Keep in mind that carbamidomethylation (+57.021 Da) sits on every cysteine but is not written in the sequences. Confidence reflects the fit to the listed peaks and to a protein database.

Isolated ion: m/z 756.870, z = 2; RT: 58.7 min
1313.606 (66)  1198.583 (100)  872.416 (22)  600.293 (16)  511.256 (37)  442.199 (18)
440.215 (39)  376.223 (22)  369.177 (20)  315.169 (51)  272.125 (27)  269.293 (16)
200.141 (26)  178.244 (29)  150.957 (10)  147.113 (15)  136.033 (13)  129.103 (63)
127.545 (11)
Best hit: AKDPTQDFYATQK
Probability: 0.90
Intensity explained: 64%
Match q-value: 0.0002
Taxon: Caenorhabditis elegans
Fragment ions: 147.11 is y1 | 376.22 is y3 | 872.42 is y7 | 1198.58 is y10 | 1313.61 is y11 | 200.14 is b2 | 315.17 is b3 | 129.10 is y1-H2O | 442.20 is internal-DPTQ

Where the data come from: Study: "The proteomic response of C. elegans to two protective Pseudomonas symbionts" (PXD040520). Species of origin: Caenorhabditis elegans. Experimental condition: material: whole body; genotype: wild type; treatment: Pseudomonas lurida MYb11; time: 12 h post L4 (young adult); medium: peptone-free medium plates. Digest: trypsin. Data were collected with HCD fragmentation on Orbitrap Fusion Lumos.